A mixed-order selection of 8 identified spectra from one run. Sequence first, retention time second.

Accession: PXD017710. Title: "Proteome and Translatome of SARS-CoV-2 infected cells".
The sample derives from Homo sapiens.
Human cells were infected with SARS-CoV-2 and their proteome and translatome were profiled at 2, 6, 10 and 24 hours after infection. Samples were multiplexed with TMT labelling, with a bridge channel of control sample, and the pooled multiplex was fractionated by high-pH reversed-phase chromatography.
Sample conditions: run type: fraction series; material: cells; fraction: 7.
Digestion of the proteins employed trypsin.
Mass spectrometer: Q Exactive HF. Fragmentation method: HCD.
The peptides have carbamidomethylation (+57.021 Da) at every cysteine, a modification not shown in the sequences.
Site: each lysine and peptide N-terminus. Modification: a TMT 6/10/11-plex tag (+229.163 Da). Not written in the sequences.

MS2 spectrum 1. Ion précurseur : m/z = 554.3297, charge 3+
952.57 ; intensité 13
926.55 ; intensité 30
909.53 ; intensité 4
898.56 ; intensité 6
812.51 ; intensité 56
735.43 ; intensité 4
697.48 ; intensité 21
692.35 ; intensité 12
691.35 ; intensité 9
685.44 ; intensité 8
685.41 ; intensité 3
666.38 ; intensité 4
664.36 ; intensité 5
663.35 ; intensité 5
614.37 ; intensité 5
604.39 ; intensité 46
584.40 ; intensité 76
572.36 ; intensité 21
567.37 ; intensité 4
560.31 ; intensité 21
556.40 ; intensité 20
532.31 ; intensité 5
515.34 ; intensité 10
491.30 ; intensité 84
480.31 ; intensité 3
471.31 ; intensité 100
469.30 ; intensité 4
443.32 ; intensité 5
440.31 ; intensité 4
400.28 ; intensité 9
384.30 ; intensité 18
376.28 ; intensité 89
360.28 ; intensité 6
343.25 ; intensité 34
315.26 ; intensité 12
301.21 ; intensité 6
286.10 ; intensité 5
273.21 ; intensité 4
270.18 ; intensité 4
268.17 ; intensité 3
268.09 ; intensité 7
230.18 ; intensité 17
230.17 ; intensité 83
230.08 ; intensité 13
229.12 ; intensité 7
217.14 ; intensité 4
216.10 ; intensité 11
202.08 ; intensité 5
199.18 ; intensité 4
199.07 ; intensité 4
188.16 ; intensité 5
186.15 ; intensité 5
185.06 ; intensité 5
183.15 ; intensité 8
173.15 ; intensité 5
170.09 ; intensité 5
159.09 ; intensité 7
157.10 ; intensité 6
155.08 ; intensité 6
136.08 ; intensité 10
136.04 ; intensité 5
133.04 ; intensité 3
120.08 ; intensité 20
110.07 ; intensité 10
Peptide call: IQLIN[Deamidated]NMLDK - 98%
Matched peaks: 471.31: b2 | 376.28: y1 | 491.30: y2 | 230.17: whole tag | 584.40: b3 | 812.51: b5 | 604.39: y3 | 343.25: b1 | 926.55: b6 | 697.48: b4 | 556.40: a3 | 230.08: N[Deamidated]N internal | 315.26: a1 | 229.12: IN[Deamidated] internal | 898.56: a6 | 202.08: N[Deamidated]N-28 internal | 443.32: a2 | 909.53: b6-17 | 735.43: y4 | 567.37: b3-17
Retention time: 123.9 min

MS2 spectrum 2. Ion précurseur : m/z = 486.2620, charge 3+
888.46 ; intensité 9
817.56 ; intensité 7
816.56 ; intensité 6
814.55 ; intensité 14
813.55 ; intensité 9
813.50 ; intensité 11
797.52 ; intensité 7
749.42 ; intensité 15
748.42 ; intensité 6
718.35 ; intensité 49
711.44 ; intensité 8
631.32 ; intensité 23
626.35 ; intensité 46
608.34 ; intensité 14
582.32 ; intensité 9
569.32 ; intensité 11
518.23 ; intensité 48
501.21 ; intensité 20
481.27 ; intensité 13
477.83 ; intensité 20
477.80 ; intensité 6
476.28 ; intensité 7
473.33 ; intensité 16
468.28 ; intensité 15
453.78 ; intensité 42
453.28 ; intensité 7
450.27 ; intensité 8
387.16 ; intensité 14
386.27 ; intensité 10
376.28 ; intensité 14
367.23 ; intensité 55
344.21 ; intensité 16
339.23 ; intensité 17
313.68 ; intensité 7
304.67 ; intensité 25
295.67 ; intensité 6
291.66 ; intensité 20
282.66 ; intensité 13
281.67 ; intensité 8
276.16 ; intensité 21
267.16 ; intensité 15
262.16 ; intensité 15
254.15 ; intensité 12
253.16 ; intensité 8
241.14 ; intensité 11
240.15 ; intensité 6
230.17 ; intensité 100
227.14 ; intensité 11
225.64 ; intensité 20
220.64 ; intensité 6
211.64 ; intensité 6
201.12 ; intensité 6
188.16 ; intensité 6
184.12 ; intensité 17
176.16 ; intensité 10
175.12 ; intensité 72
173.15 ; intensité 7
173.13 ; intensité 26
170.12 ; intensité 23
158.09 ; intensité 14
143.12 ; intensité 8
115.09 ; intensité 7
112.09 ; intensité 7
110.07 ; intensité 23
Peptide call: HTTGLSLNNDR - 99%
Matched peaks: 230.17: whole tag | 175.12: y1 | 367.23: b1 | 718.35: y6 | 518.23: y4 | 626.35: b4 | 173.13: LS-28 internal | 304.67: b4-18^2 | 110.07: immonium H | 631.32: y5 | 276.16: b3-18^2 | 501.21: y4-17 | 225.64: b2-18^2 | 339.23: a1 | 184.12: b1^2 | 468.28: b2 | 608.34: b4-18 | 158.09: y1-17 | 387.16: y3-17 | 569.32: b3 | 888.46: y8 | 450.27: b2-18 | 112.09: immonium R-17 | 313.68: b4^2 | 201.12: LS internal
Retention time: 18.7 min

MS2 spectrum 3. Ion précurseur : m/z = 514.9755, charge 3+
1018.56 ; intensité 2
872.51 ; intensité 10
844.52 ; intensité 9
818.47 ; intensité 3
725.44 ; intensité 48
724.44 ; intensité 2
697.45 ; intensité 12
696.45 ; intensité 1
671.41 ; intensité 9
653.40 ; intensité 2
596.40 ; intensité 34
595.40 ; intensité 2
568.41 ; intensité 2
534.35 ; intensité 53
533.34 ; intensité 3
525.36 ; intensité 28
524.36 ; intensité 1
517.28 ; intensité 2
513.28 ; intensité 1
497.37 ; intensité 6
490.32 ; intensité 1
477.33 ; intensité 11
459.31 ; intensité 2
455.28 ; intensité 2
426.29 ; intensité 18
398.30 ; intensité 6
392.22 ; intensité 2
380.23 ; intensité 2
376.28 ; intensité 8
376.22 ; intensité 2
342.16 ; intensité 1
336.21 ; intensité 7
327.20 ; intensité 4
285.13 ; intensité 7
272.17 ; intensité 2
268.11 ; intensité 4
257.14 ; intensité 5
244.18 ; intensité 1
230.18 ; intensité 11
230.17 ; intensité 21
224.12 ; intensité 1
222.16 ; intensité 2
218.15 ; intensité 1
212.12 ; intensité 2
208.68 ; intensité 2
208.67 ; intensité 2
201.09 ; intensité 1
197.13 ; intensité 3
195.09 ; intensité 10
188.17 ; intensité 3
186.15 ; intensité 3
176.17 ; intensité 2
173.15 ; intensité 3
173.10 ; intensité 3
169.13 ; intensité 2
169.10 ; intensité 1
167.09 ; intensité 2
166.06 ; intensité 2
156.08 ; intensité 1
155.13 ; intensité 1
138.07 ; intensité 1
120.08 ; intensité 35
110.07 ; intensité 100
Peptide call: PVVAEFHGTK - 99%
Matched peaks: 110.07: immonium H | 534.35: y3 | 725.44: b5 | 120.08: immonium F | 596.40: b4 | 525.36: b3 | 230.17: whole tag | 426.29: b2 | 697.45: a5 | 477.33: y2 | 872.51: b6 | 195.09: HG internal | 671.41: y4 | 844.52: a6 | 376.28: y1 | 336.21: y4^2 | 285.13: FH internal | 497.37: a3 | 398.30: a2 | 257.14: FH-28 internal | 327.20: y4-18^2 | 818.47: y5 | 568.41: a4 | 459.31: y2-18 | 1018.56: y7 | 167.09: HG-28 internal | 653.40: y4-18 | 201.09: AE internal | 342.16: FHG internal
Retention time: 47.0 min

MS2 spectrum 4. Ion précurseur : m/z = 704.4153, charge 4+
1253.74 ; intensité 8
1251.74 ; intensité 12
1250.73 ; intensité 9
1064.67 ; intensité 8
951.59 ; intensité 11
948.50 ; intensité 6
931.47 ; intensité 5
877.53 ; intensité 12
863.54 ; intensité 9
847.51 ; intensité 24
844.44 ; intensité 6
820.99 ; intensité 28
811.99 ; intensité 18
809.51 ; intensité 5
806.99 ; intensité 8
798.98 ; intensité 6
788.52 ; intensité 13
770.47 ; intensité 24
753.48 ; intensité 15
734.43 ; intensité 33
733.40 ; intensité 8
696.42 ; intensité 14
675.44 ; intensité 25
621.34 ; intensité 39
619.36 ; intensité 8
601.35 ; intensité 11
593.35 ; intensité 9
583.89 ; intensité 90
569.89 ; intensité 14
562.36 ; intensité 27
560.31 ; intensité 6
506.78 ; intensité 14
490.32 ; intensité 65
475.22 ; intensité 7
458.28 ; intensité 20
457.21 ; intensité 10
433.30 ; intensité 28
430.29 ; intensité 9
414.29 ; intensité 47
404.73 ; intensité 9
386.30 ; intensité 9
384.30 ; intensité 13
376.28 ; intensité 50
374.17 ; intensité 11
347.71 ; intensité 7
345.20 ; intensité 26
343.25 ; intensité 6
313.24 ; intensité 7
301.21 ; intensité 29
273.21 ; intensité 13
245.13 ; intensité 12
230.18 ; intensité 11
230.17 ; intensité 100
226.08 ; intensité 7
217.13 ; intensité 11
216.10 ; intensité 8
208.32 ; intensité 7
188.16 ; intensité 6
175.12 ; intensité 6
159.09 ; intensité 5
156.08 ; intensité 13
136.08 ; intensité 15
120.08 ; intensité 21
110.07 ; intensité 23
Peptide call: ALPGQLKPFETLLSQNQ[Deamidated]GGK - 85% or ALPGQLKPFETLLSQN[Deamidated]QGGK - 15%
Too few site-determining ions to place the modification firmly.
Matched peaks (first sequence): 230.17: whole tag | 583.89: b7^2 | 490.32: y3 | 376.28: y1 | 414.29: b2 | 301.21: b1 | 820.99: b11^2 | 433.30: y2 | 770.47: b10^2 | 120.08: immonium F | 811.99: b11-18^2 | 753.48: PGQLK internal | 696.42: b5 | 273.21: a1 | 245.13: PF internal | 877.53: b12^2 | 374.17: PFE internal | 601.35: y4-18 | 217.13: PF-28 internal | 386.30: a2 | 733.40: y5 | 619.36: y4 | 216.10: SQ internal | 475.22: PFET internal | 948.50: y7 | 844.44: y6-17 | 809.51: b6 | 931.47: y7-17
Retention time: 119.2 min

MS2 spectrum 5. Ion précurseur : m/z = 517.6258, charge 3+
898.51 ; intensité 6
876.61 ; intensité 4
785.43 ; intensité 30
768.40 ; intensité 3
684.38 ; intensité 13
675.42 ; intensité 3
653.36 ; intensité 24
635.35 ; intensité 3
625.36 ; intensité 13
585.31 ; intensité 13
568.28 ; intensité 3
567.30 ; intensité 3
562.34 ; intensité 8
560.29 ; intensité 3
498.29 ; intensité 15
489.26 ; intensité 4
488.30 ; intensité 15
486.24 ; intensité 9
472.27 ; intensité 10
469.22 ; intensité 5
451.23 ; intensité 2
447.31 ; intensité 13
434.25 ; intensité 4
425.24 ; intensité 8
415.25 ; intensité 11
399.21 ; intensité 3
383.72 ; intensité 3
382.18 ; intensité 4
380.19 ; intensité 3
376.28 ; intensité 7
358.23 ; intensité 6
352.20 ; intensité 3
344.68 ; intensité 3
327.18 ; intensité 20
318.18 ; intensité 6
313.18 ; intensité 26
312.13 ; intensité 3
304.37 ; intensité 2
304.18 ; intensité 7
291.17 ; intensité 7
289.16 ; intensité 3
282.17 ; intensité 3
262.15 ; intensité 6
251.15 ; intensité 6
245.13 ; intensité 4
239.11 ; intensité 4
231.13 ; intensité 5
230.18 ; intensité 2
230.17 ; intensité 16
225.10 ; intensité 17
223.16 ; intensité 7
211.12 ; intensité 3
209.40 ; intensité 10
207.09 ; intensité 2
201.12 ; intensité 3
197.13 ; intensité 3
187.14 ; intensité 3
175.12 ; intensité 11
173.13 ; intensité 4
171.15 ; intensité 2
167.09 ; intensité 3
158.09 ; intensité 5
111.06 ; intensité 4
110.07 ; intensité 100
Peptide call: QGTHITVVSHSR - 99%
Matched peaks: 110.07: immonium H | 785.43: y7 | 653.36: b4 | 327.18: b4^2 | 225.10: SH internal | 230.17: whole tag | 498.29: b3-18 | 488.30: a3 | 625.36: a4 | 684.38: y6 | 585.31: y5 | 415.25: b2 | 175.12: y1 | 486.24: y4 | 425.24: b6-18^2 | 223.16: HI-28 internal | 318.18: b4-18^2 | 358.23: b1 | 262.15: y2 | 251.15: HI internal | 898.51: y8 | 469.22: y4-17 | 158.09: y1-17 | 434.25: b6^2 | 173.13: TV-28 internal | 382.18: y3-17 | 239.11: TH internal | 201.12: TV internal | 560.29: y10-17^2 | 567.30: y5-18 | 568.28: y5-17 | 768.40: y7-17 | 635.35: b4-18 | 211.12: TH-28 internal | 352.20: THI internal | 383.72: b5^2 | 399.21: y3 | 312.13: SHS internal | 207.09: SH-18 internal
Retention time: 11.4 min

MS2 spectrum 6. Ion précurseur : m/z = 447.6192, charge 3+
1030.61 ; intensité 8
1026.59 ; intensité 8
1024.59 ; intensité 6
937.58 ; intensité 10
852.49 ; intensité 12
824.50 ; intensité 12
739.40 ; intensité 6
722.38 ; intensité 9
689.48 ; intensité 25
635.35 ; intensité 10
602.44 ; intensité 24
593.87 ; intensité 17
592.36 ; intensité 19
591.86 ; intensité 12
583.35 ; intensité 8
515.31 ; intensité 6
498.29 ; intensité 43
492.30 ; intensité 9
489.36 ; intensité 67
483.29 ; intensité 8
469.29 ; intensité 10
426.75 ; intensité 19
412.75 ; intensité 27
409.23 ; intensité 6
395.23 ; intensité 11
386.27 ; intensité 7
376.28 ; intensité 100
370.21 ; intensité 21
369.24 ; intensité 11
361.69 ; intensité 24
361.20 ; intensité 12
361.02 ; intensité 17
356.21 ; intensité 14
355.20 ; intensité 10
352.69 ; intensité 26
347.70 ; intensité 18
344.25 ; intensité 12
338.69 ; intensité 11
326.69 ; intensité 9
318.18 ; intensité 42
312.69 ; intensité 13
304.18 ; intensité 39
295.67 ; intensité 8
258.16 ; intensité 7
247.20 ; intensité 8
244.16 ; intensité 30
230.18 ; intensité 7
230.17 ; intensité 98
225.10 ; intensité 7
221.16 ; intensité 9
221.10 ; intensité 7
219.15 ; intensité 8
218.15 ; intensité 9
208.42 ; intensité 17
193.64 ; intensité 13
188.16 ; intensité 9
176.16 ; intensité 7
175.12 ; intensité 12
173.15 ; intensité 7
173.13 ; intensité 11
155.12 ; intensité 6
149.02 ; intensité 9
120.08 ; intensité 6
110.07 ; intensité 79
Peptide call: REHSLIK - 99%
Matched peaks: 376.28: y1 | 230.17: whole tag | 110.07: immonium H | 489.36: y2 | 498.29: b2-17 | 318.18: b3-17^2 | 689.48: y4 | 361.69: b4-17^2 | 602.44: y3 | 370.21: b4^2 | 426.75: b5^2 | 193.64: b1^2 | 824.50: a5 | 852.49: b5 | 361.20: b4-18^2 | 635.35: b3-17 | 722.38: b4-17 | 326.69: b3^2 | 483.29: b6^2 | 386.27: b1 | 225.10: HS internal | 258.16: b2^2 | 739.40: b4 | 515.31: b2
Retention time: 16.0 min

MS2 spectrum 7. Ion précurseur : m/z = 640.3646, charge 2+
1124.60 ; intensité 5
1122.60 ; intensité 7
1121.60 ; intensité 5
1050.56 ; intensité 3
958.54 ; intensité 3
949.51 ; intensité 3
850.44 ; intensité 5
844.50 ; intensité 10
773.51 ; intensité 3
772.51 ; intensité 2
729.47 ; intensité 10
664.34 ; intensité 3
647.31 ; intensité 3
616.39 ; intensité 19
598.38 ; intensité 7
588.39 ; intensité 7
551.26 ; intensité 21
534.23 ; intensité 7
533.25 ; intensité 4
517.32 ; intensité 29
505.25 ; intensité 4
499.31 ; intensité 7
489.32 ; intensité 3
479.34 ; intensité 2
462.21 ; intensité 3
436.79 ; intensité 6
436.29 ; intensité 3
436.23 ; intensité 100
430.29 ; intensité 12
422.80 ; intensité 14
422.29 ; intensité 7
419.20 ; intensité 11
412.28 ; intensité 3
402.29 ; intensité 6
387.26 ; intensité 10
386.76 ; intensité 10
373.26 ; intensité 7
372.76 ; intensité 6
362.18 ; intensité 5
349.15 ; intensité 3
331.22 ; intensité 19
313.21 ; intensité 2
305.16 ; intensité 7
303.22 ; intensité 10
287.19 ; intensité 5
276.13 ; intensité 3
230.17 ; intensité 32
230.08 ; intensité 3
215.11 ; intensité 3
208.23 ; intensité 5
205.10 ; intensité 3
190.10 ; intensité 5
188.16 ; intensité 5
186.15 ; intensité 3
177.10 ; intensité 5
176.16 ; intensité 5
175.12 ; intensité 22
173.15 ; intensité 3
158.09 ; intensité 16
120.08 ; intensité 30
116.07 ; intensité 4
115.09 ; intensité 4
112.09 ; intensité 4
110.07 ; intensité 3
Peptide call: TVSVLN[Deamidated]GGFR - 99%
Matched peaks: 436.23: y4 | 230.17: whole tag | 120.08: immonium F | 517.32: b3 | 175.12: y1 | 551.26: y5 | 331.22: b1 | 616.39: b4 | 158.09: y1-17 | 430.29: b2 | 419.20: y4-17 | 844.50: b6 | 303.22: a1 | 729.47: b5 | 588.39: a4 | 305.16: y2-17 | 534.23: y5-17 | 499.31: b3-18 | 598.38: b4-18 | 402.29: a2 | 177.10: GF-28 internal | 850.44: y8 | 362.18: y3-17 | 112.09: immonium R-17 | 230.08: N[Deamidated]GG internal | 664.34: y6 | 958.54: b8 | 647.31: y6-17 | 489.32: a3 | 276.13: y5^2 | 205.10: GF internal | 412.28: b2-18 | 949.51: y9
Retention time: 64.6 min

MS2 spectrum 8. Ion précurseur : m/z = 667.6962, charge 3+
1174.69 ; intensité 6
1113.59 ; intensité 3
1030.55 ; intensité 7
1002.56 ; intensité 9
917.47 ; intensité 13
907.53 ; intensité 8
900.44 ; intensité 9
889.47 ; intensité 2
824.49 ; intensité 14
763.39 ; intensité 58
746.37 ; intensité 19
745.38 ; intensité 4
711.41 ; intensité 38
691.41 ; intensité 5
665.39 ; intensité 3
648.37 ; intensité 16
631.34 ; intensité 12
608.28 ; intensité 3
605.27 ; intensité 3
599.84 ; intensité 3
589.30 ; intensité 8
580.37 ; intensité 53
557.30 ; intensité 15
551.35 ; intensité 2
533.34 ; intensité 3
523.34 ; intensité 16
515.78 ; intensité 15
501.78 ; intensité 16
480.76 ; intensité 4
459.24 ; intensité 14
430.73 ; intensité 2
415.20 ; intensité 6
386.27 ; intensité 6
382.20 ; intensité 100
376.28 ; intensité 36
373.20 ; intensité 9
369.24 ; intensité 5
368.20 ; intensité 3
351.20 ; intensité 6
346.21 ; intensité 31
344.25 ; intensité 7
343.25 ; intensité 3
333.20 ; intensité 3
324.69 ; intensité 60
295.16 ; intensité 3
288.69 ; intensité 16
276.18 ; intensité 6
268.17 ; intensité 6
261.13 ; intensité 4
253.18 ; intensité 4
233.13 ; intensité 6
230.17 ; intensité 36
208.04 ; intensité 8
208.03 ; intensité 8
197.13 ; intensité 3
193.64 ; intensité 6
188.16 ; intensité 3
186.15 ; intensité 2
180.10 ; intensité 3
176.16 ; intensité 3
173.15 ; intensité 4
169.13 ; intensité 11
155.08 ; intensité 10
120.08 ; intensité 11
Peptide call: RFDDPGLM[Oxidation]LMGFK - 99%
Matched peaks: 382.20: b4^2 | 324.69: b3^2 | 763.39: b4 | 580.37: y3 | 711.41: y4 | 230.17: whole tag | 376.28: y1 | 746.37: b4-17 | 648.37: b3 | 523.34: y2 | 515.78: b7^2 | 459.24: b6^2 | 824.49: y5 | 917.47: b6 | 631.34: b3-17 | 120.08: immonium F | 155.08: PG internal | 1002.56: a7 | 373.20: b4-18^2 | 900.44: b6-17 | 589.30: b8^2 | 907.53: y6-64 | 1030.55: b7 | 415.20: PGLM[Oxidation] internal | 1174.69: y9-64 | 233.13: LM[Oxidation]-28 internal | 386.27: b1 | 268.17: PGL internal | 193.64: b1^2 | 745.38: b4-18 | 261.13: LM[Oxidation] internal | 1113.59: b8-64 | 533.34: b2 | 430.73: b5^2 | 889.47: a6
Retention time: 104.2 min